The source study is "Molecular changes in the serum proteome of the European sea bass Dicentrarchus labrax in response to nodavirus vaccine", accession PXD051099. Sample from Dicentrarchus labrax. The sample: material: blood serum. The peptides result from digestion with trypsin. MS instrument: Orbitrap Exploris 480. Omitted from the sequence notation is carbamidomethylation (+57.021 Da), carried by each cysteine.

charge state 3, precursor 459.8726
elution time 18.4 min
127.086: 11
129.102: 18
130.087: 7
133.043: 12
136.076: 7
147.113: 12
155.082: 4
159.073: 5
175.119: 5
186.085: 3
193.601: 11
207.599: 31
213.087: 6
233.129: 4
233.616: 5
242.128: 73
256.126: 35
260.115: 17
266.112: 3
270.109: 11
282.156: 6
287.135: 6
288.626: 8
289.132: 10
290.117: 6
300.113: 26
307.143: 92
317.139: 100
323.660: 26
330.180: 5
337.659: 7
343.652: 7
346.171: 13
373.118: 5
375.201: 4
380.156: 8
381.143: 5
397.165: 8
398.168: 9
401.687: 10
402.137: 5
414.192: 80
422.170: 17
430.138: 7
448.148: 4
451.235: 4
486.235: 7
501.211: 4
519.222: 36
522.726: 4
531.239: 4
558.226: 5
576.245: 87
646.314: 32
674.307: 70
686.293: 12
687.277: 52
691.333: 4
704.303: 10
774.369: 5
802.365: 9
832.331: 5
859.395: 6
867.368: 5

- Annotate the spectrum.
  127.086 [int. GP-28], 129.102 [y1-18], 130.087 [y1-17], 133.043 [a1], 136.076 [imm Y], 147.113 [y1], 155.082 [int. GP], 159.073 [b2^2], 186.085 [int. QG], 207.599 [b3^2], 213.087 [int. PD], 256.126 [b4^2], 260.115 [y4^2], 270.109 [int. GPD], 288.626 [y5^2], 289.132 [y2-18], 290.117 [y2-17], 300.113 [b2-17], 307.143 [y2], 317.139 [b2], 337.659 [b5^2], 343.652 [y6-18^2], 373.118 [int. PDC], 397.165 [b3-17], 398.168 [int. QGPD], 401.687 [b6^2], 414.192 [b3], 422.170 [y3], 430.138 [int. GPDC], 486.235 [int. PPYQ], 501.211 [y4-18], 519.222 [y4], 522.726 [y9-17^2], 531.239 [y9^2], 576.245 [y5], 646.314 [a5], 674.307 [b5], 686.293 [y6-18], 687.277 [y6-17], 704.303 [y6], 774.369 [a6], 802.365 [b6], 859.395 [b7], 867.368 [y7]

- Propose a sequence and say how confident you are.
  CRPPYQGPDCK
Estimated confidence: 0.99

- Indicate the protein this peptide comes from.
  trypsin (A0A8C4DH66), residues 122 to 132 (shared; other genes: 2).